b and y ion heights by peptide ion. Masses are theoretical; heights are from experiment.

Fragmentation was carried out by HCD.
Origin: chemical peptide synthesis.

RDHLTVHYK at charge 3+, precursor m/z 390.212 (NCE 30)
    peak(147.1128, 20) y1
    peak(205.1008, 27) b3++
    peak(224.1212, 2) y3++
    peak(261.6428, 8) b4++
    peak(272.1353, 39) b2
    peak(310.1761, 21) y2
    peak(312.1666, 12) b5++
    peak(361.7008, 2) b6++
    peak(380.7213, 2) y6++
    peak(409.1942, 100) b3
    peak(430.2303, 10) b7++
    peak(447.2350, 26) y3
    peak(511.7620, 6) b8++
    peak(522.2783, 6) b4
    peak(546.3035, 12) y4
    peak(623.3260, 9) b5
    peak(647.3511, 27) y5
    peak(722.3944, 41) b6
    peak(760.4352, 4) y6

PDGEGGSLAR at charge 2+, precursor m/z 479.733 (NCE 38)
    peak(175.1190, 24) y1
    peak(213.0870, 27) b2
    peak(246.1561, 4) y2
    peak(270.1085, 16) b3
    peak(359.2401, 3) y3
    peak(399.1510, 4) b4
    peak(446.2722, 5) y4
    peak(503.2936, 9) y5
    peak(560.3151, 61) y6
    peak(689.3577, 11) y7
    peak(746.3792, 90) y8
    peak(861.4061, 100) y9

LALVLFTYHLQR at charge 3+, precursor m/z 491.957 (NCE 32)
    peak(175.1190, 24) y1
    peak(185.1284, 100) b2
    peak(277.1639, 12) y4++
    peak(298.2125, 19) b3
    peak(303.1775, 13) y2
    peak(358.6956, 11) y5++
    peak(397.2809, 7) b4
    peak(409.2194, 25) y6++
    peak(416.2616, 26) y3
    peak(482.7536, 56) y7++
    peak(539.2957, 65) y8++
    peak(553.3205, 42) y4
    peak(588.8298, 22) y9++
    peak(716.3839, 38) y5
    peak(817.4315, 75) y6
    peak(964.4999, 78) y7
    peak(1077.5840, 48) y8
    peak(1176.6523, 8) y9

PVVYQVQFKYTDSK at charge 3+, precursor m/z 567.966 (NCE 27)
    peak(147.1128, 5) y1
    peak(197.1284, 45) b2
    peak(234.1448, 52) y2
    peak(296.1969, 14) b3
    peak(349.1718, 2) y3
    peak(371.1925, 1) y6++
    peak(444.7267, 1) y7++
    peak(450.2195, 3) y4
    peak(459.2602, 3) b4
    peak(508.7560, 2) y8++
    peak(545.3082, 1) b9++
    peak(558.2902, 5) y9++
    peak(587.3188, 8) b5
    peak(613.2828, 10) y5
    peak(622.3195, 11) y10++
    peak(626.8398, 2) b10++
    peak(677.3637, 1) b11++
    peak(686.3872, 5) b6
    peak(703.8512, 45) y11++
    peak(734.8772, 20) b12++
    peak(741.3777, 6) y6
    peak(753.3854, 100) y12++
    peak(778.3932, 1) b13++
    peak(802.9196, 26) y13++
    peak(814.4457, 3) b7
    peak(888.4462, 9) y7
    peak(961.5142, 2) b8
    peak(1016.5048, 8) y8
    peak(1089.6091, 1) b9
    peak(1115.5731, 7) y9
    peak(1243.6317, 3) y10
    peak(1406.6951, 1) y11

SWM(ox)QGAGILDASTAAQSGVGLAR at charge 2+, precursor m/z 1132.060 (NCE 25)
    peak(175.1190, 13) y1
    peak(246.1561, 16) y2
    peak(416.2616, 41) y4
    peak(421.1540, 10) b3
    peak(549.2126, 13) b4
    peak(572.3515, 14) y6
    peak(606.2341, 4) b5
    peak(659.3835, 32) y7
    peak(677.2712, 18) b6
    peak(734.2927, 13) b7
    peak(787.4421, 28) y8
    peak(847.3767, 37) b8
    peak(858.4792, 32) y9
    peak(921.9871, 14) y20++
    peak(929.5163, 28) y10
    peak(960.4608, 26) b9
    peak(995.5048, 45) y21++
    peak(1030.5640, 29) y11
    peak(1075.4877, 11) b10
    peak(1117.5961, 48) y12
    peak(1146.5248, 15) b11
    peak(1188.6332, 35) y13
    peak(1233.5569, 4) b12
    peak(1303.6600, 70) y14
    peak(1334.6045, 3) b13
    peak(1416.7441, 100) y15
    peak(1529.8282, 19) y16
    peak(1586.8496, 63) y17
    peak(1657.8867, 13) y18
    peak(1714.9082, 25) y19
    peak(1842.9668, 8) y20

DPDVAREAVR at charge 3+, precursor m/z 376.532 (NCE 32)
    peak(175.1190, 27) y1
    peak(213.0870, 10) b2
    peak(274.1874, 4) y2
    peak(315.6877, 6) y5++
    peak(328.1139, 3) b3
    peak(345.2245, 8) y3
    peak(351.2063, 29) y6++
    peak(400.7405, 59) y7++
    peak(458.2540, 100) y8++
    peak(474.2671, 9) y4
    peak(506.7803, 13) y9++

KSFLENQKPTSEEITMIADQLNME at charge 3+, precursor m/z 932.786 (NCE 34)
    peak(148.0604, 73) y1
    peak(216.1343, 9) b2
    peak(279.1009, 100) y2
    peak(363.2027, 8) b3
    peak(393.1439, 30) y3
    peak(476.2867, 16) b4
    peak(587.3168, 8) b10++
    peak(605.3293, 33) b5
    peak(695.3541, 17) b12++
    peak(719.3723, 17) b6
    peak(759.8754, 47) b13++
    peak(816.4174, 43) b14++
    peak(847.4308, 32) b7
    peak(866.9412, 65) b15++
    peak(932.4615, 57) b16++
    peak(975.5258, 43) b8
    peak(989.0035, 16) b17++
    peak(1024.5221, 14) b18++
    peak(1082.0355, 19) b19++

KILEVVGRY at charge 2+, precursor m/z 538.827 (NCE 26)
    peak(182.0812, 3) y1
    peak(242.1863, 11) b2
    peak(355.2704, 6) b3
    peak(395.2037, 8) y3
    peak(448.2898, 6) b8++
    peak(484.3130, 4) b4
    peak(494.2722, 16) y4
    peak(583.3813, 6) b5
    peak(593.3406, 18) y5
    peak(682.4498, 4) b6
    peak(722.3832, 29) y6
    peak(835.4672, 100) y7
    peak(948.5513, 41) y8

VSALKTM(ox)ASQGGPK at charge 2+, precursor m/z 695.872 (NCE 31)
    peak(147.1128, 15) y1
    peak(258.1448, 35) b3
    peak(358.2085, 10) y4
    peak(371.2289, 25) b4
    peak(510.7608, 37) y10++
    peak(567.3028, 34) y11++
    peak(600.3715, 12) b6
    peak(602.8214, 31) y12++
    peak(644.3362, 28) y7
    peak(646.3373, 39) y13++
    peak(791.3716, 10) y8
    peak(892.4193, 100) y9
    peak(1020.5143, 38) y10

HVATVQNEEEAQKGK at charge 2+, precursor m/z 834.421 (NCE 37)
    peak(204.1343, 18) y2
    peak(237.1346, 100) b2
    peak(308.1717, 22) b3
    peak(332.2292, 28) y3
    peak(460.2878, 9) y4
    peak(508.2878, 8) b5
    peak(531.3250, 13) y5
    peak(660.3675, 10) y6
    peak(750.3893, 10) b7
    peak(789.4101, 7) y7
    peak(879.4319, 10) b8
    peak(1008.4745, 8) b9
    peak(1032.4956, 7) y9
    peak(1160.5542, 10) y10
    peak(1208.5542, 10) b11
    peak(1259.6227, 9) y11
    peak(1336.6128, 6) b12
    peak(1360.6703, 9) y12
    peak(1431.7074, 32) y13
    peak(1530.7759, 7) y14

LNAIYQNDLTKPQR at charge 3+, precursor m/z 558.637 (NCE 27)
    peak(175.1190, 6) y1
    peak(228.1343, 29) b2
    peak(299.1714, 26) b3
    peak(400.2303, 17) y3
    peak(412.2554, 2) b4
    peak(429.2456, 2) y7++
    peak(486.2671, 7) y8++
    peak(528.3253, 3) y4
    peak(550.2964, 17) y9++
    peak(629.3729, 5) y5
    peak(631.8280, 100) y10++
    peak(688.3701, 40) y11++
    peak(723.8886, 73) y12++
    peak(742.4570, 2) y6
    peak(780.9101, 24) y13++
    peak(971.5269, 9) y8
    peak(1262.6488, 3) y10

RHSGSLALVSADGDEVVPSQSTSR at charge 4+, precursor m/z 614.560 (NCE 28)
    peak(175.1190, 1) y1
    peak(319.6721, 2) b6++
    peak(355.1906, 15) b7++
    peak(363.1987, 1) y3
    peak(381.6907, 46) y7++
    peak(411.7327, 20) b8++
    peak(431.2249, 7) y8++
    peak(438.2208, 1) b4
    peak(450.2307, 5) y4
    peak(461.2669, 11) b9++
    peak(499.2427, 1) b15+++
    peak(504.7829, 5) b10++
    peak(525.2528, 1) b5
    peak(578.2892, 4) y5
    peak(597.8149, 4) b12++
    peak(626.3256, 1) b13++
    peak(638.3369, 3) b6
    peak(665.3213, 10) y6
    peak(683.8391, 14) b14++
    peak(698.3468, 1) b21+++
    peak(709.3740, 14) b7
    peak(748.3604, 63) b15++
    peak(762.3741, 100) y7
    peak(767.8526, 1) y15++
    peak(797.8947, 27) b16++
    peak(822.4581, 15) b8
    peak(847.4288, 6) b17++
    peak(861.4424, 10) y8
    peak(921.5265, 9) b9
    peak(960.5109, 2) y9
    peak(1495.7135, 1) b15